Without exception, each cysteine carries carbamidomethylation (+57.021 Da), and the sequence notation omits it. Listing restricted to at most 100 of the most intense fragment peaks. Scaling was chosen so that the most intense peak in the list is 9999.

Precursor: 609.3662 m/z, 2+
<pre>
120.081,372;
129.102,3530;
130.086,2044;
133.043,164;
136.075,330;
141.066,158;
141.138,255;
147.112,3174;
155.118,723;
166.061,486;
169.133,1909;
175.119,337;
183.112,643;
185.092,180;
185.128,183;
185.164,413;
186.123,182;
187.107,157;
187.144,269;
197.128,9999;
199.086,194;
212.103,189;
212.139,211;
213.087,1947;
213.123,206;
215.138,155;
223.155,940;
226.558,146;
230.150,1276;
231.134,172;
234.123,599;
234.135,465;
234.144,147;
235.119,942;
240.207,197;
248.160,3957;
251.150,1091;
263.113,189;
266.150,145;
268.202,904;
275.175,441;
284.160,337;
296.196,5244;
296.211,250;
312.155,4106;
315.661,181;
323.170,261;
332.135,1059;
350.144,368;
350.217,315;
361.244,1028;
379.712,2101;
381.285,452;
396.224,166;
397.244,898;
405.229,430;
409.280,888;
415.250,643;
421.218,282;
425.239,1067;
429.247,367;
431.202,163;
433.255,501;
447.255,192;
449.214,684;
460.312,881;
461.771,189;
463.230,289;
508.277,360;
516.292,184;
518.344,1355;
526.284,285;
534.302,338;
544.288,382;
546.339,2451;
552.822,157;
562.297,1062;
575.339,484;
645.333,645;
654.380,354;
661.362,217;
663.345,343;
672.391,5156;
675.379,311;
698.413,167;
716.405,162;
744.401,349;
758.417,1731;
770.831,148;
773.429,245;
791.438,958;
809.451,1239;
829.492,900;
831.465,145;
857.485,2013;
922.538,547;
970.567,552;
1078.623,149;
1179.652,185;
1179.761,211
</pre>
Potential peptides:
1. [Delta:H(2)C(2)]-LGVLHPDVITK 90%
Modified residues: an acetaldehyde adduct on the N-terminus
Calculated monoisotopic mass: 1216.7180 Da
Error: -0.1 ppm
Matched intensity: 79%
Cleavages seen: 10 of 10
Neutral mass: 1216.718 Da
Marked peaks: y1-H2O = 129.102, y1-NH3 = 130.086, y1 = 147.112, a2 = 169.133, internal PD-CO = 185.092, internal IT-CO = 187.144, b2 = 197.128, internal PD = 213.087, internal IT = 215.138, internal LH-CO = 223.155, y2-H2O = 230.150, y2-NH3 = 231.134, internal HP = 235.119, y2 = 248.160, internal LH = 251.150, a3 = 268.202, b3 = 296.196, internal PDV = 312.155, internal HPD = 350.144, internal VLH = 350.217, y3 = 361.244, b7++ = 379.712, a4 = 381.285, y7-H2O++ = 396.224, y7++ = 405.229, b4 = 409.280, internal PDVI = 425.239, b8++ = 429.247, internal HPDV = 449.214, y4 = 460.312, y8++ = 461.771, internal LHPD = 463.230, a5 = 518.344, internal PDVIT = 526.284, b5 = 546.339, y5 = 575.339, y6-H2O = 654.380, y6 = 672.391, b7 = 758.417, y7-H2O = 791.438, y7 = 809.451, a8 = 829.492, b8 = 857.485, y8 = 922.538, b9 = 970.567, y10 = 1078.623

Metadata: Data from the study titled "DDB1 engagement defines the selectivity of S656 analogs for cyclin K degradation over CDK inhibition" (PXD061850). The sample is from Homo sapiens. The sample: strain: OCI-AML5; material: cells. The enzyme used for digestion was trypsin. Note that the data were acquired on Q Exactive HF with HCD fragmentation.